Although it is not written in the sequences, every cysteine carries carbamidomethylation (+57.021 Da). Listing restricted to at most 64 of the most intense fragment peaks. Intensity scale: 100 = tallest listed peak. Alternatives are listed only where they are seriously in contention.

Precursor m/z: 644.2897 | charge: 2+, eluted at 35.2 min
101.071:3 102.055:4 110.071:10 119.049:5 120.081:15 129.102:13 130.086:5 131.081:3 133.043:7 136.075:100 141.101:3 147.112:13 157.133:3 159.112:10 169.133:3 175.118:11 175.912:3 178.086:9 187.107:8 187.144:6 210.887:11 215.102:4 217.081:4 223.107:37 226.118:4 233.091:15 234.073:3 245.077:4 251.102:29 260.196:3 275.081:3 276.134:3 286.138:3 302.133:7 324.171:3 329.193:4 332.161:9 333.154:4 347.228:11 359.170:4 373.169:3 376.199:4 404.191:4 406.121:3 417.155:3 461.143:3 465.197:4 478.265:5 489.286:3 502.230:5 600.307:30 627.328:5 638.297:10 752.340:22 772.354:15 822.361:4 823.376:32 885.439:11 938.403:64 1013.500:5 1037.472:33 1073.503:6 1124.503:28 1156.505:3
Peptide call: YSVDANCMSIK (confident)
PTMs: only the fixed ones
Theoretical neutral mass: 1286.5635 Da
Bond coverage: 10 of 10
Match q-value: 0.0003
Source protein: Fasciclin-2-like isoform X1 (LOC116302270, A0A6P8ILU3)
Precursor neutral mass: 1286.565 Da
Residues whose order the peaks leave open: none
Explained peaks: 147.112 [y1] | 260.196 [y2] | 347.228 [y3] | 478.265 [y4] | 638.297 [y5] | 752.340 [y6] | 823.376 [y7] | 938.403 [y8] | 1037.472 [y9] | 1124.503 [y10] | 251.102 [b2] | 465.197 [b4] | 129.102 [y1-H2O] | 130.086 [y1-NH3] | 233.091 [b2-H2O] | 332.161 [b3-H2O] | 223.107 [a2] | 159.112 [internal-SV-CO] | 187.107 [internal-SV] | 215.102 [internal-VD] | 275.081 [internal-NC] | 286.138 [internal-VDA] | 302.133 [internal-SVD] | 373.169 [internal-SVDA] | 406.121 [internal-NCM] | 461.143 [internal-DANC] | 133.043 [imm C(cam)] | 136.075 [imm Y]

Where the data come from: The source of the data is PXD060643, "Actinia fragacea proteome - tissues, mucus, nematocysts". The origin of the sample is Actinia fragacea. Experimental condition: extract: SDT buffer protein extract, trypsin digest. Digestion enzyme: trypsin. Analysis was carried out on Q Exactive HF.